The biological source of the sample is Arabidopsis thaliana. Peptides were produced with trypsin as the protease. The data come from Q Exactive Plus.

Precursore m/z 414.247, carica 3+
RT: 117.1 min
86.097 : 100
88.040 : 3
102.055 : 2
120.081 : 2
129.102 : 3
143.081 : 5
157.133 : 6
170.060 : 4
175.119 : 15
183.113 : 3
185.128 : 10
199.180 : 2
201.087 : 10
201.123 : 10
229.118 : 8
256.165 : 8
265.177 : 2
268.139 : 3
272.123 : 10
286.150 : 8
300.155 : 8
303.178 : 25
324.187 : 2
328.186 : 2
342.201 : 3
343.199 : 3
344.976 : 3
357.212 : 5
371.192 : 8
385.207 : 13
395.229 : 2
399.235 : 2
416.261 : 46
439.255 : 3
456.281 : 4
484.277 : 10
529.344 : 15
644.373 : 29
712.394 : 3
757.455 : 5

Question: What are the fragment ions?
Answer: 86.097 [immonium L/I], 88.040 [immonium D], 102.055 [immonium E], 143.081 [internal AA], 157.133 [a2], 175.119 [y1], 185.128 [b2], 201.087 [internal AE], 201.123 [internal EV-CO], 229.118 [internal EV], 256.165 [b3], 265.177 [y4++], 272.123 [internal AAE], 286.150 [y2-NH3], 300.155 [internal AEV], 303.178 [y2], 328.186 [internal VLD], 342.201 [internal EVL], 357.212 [a4], 371.192 [internal AAEV], 385.207 [b4], 399.235 [y3-NH3], 416.261 [y3], 456.281 [a5], 484.277 [b5], 529.344 [y4], 644.373 [y5], 712.394 [b7], 757.455 [y6]

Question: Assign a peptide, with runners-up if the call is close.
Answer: LAAEVLDIIQR, 99%